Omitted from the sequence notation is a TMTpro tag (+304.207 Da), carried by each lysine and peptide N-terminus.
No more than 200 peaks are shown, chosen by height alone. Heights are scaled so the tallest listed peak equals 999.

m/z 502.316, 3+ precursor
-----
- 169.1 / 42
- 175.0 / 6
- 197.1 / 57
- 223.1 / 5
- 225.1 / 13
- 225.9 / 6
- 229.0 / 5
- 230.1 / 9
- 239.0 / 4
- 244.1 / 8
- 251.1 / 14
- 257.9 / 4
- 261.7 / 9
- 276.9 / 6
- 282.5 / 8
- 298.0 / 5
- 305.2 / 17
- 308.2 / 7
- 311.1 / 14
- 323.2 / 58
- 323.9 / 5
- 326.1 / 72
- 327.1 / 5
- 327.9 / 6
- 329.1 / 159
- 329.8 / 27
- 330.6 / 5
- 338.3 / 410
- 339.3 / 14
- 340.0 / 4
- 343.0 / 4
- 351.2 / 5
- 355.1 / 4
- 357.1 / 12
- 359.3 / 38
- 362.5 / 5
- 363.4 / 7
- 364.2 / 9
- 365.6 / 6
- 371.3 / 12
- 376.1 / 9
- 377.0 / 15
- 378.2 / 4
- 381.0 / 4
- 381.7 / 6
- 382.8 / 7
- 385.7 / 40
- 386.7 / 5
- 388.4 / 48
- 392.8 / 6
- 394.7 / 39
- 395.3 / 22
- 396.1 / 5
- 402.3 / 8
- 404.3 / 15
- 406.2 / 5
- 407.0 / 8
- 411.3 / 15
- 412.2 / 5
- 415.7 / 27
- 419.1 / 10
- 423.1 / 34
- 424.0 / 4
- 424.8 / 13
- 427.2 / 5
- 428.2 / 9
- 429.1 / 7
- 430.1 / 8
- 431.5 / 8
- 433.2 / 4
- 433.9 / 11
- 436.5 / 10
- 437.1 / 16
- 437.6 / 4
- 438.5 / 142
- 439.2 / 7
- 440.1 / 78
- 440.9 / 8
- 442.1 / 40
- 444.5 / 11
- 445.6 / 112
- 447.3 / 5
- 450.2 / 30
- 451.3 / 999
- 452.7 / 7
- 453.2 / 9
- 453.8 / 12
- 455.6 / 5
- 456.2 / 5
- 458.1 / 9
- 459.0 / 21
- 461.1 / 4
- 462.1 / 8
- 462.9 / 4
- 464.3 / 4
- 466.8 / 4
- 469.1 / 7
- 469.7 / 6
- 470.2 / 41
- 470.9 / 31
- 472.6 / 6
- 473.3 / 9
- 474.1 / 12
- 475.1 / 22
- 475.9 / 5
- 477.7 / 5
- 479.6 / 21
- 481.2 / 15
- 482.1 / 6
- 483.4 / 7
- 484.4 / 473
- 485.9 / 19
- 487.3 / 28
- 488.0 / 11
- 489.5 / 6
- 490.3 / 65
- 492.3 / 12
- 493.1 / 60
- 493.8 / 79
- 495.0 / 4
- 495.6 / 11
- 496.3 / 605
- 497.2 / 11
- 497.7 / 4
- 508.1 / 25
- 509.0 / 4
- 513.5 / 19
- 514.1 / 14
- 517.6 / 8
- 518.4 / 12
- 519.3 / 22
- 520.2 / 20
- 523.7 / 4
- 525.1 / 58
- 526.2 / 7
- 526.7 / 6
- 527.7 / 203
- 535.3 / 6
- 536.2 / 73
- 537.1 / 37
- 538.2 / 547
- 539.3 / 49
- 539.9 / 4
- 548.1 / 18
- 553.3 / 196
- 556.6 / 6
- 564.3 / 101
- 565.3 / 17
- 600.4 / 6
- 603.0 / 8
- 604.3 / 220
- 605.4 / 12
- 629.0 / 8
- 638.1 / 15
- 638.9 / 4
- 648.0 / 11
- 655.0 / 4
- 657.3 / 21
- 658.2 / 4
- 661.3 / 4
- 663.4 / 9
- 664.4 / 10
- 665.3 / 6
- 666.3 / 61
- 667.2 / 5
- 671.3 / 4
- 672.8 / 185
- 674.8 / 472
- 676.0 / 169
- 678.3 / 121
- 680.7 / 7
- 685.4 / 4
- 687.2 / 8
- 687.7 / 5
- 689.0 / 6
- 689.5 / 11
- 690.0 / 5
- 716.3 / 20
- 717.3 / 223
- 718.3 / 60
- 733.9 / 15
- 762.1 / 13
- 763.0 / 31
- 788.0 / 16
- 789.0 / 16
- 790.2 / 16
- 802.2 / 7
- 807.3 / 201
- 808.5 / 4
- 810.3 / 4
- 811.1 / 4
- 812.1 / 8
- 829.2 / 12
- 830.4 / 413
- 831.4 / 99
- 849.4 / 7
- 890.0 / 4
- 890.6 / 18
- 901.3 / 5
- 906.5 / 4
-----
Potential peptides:
1. AVEILHSK: 0.99
Modified residues: only the fixed ones | Theoretical neutral mass: 1503.9270 Da | Share of listed intensity explained: 51% | Bonds covered: 5 of 7 | Protein match: Gp19.4 (19.4, B6V2R5) | Location: 78-85 | Neutral mass: 1503.926 Da | Residues the ladder does not order: A1-E3
Peak assignments:
- y3^2 or y6-18^3, 338.3
- y4^2, 394.7
- b5^2, 415.7
- y1 or y5^2, 451.3
- b6^2, 484.4
- prec-18^3, 496.3
- b7^2, 527.7
- y2, 538.2
- y2+i, 539.3
- b3, 604.3
- b3+i, 605.4
- y3-18, 657.3
- y3-18+i, 658.2
- b4, 717.3
- b4+i, 718.3
- b5, 830.4
- b5+i, 831.4

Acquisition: This one is from Bacillus phage SPO1. Experimental condition: material: phage-infected cell lysate; extract: soluble protein after heat treatment (PISA); multiplexed conditions: buffer control, 3′3′-cGAMP 200 µM, 3′3′-cGG 200 µM; heat gradient 48–58 °C. The protein sample was treated with trypsin for digestion. Recorded with CID fragmentation (instrument: Orbitrap Eclipse). Fragment tolerance: 0.5 m/z.